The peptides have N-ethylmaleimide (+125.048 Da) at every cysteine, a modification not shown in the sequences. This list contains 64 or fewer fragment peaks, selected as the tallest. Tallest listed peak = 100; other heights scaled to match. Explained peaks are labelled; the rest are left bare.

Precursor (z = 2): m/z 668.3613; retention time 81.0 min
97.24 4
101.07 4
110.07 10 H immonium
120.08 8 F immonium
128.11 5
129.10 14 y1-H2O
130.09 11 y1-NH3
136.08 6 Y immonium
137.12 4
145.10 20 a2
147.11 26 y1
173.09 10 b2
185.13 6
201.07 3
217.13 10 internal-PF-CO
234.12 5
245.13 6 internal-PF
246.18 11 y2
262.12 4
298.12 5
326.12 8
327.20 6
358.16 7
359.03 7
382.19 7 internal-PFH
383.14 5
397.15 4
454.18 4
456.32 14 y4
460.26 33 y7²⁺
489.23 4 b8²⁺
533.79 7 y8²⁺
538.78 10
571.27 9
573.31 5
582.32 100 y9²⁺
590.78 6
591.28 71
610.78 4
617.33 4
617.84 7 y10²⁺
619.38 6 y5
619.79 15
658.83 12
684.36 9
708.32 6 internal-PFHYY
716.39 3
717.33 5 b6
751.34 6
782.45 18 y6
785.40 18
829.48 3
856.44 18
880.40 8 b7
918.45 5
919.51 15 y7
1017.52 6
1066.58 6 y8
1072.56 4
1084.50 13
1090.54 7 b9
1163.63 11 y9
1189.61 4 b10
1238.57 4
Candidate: TAPFHYYPLVK (99%)
Elemental formula: C67H94N14O15
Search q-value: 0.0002
Measured neutral mass: 1334.708 Da

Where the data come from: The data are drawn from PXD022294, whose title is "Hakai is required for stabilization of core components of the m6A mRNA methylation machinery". Source species: Drosophila melanogaster. Sample conditions: strain: S2R+; material: cells; silac mix: Hakai knockdown (heavy) vs lacZ control knockdown (light), forward. Protease: trypsin. Spectra were recorded on Q Exactive Plus using HCD fragmentation.